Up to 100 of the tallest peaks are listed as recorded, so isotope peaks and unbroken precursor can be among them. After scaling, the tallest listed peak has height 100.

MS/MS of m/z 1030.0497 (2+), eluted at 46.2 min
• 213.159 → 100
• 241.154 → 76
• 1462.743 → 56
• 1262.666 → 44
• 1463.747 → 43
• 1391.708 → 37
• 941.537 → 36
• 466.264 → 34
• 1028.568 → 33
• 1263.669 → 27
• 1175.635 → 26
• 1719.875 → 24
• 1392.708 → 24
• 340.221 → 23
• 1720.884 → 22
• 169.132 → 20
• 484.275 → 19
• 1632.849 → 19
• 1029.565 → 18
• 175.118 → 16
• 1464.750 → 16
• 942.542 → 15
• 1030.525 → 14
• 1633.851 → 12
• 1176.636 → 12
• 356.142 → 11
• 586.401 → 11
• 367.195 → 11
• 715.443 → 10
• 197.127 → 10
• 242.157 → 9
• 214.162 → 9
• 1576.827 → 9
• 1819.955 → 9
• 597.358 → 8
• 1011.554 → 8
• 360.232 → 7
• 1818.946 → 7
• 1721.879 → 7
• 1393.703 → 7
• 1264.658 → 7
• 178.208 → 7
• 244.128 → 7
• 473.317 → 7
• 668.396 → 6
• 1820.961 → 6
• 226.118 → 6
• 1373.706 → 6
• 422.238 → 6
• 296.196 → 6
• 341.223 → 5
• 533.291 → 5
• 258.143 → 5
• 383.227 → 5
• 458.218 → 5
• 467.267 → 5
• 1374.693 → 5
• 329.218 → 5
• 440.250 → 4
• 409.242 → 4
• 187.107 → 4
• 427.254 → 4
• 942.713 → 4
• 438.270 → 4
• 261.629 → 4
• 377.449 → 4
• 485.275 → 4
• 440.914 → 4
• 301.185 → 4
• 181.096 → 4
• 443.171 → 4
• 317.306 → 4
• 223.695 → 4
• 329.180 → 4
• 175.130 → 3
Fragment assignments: 175.118 y1 +R; 360.232 y3 +GK; 473.317 y4 +I; 586.401 y5 +I; 715.443 y6 +E; 941.537 y8 +PE; 1175.635 y10 +FS; 1262.666 y11 +S; 1391.708 y12 +E; 1462.743 y13 +A; 1632.849 y15 +GI; 1719.875 y16 +S; 1818.946 y17 +V; 241.154 b2 +[Delta:H(2)C(2)]-TI; 340.221 b3 +V; 427.254 b4 +S; 484.275 b5 +G; 597.358 b6 +I; 668.396 b7 +A; 1373.706 y12-H2O; 1374.693 y12-NH3; 409.242 b4-H2O; 466.264 b5-H2O; 213.159 a2; 187.107 int. VS; 226.118 int. VSG-H2O; 244.128 int. VSG; 258.143 int. SGI; 329.180 int. SGIA; 356.142 int. PEE; 214.162 a2 M+1; 242.157 b2 M+1; 341.223 b3 M+1; 467.267 b5-H2O M+1; 485.275 b5 M+1; 942.542 y8 M+1; 1176.636 y10 M+1; 1263.669 y11 M+1; 1392.708 y12 M+1; 1393.703 y12 M+2; 1463.747 y13 M+1; 1464.750 y13 M+2; 1633.851 y15 M+1; 1720.884 y16 M+1; 1721.879 y16 M+2; 1819.955 y17 M+1; 1820.961 y17 M+2
Likeliest peptide: [Delta:H(2)C(2)]-TIVSGIAESFSPEEIIGKR
Posterior probability: 85%
PTMs: an acetaldehyde adduct on the N-terminus; Calculated mass: 2058.0997 Da; Error: -7.2 ppm; Explained intensity: 80%; Cleavages seen: 14 of 18; Observed mass: 2058.085 Da

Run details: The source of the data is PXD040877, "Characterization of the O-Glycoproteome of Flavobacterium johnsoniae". The sample comes from Flavobacterium johnsoniae UW101. Peptides were produced with trypsin as the protease. MS used: Orbitrap Fusion Lumos.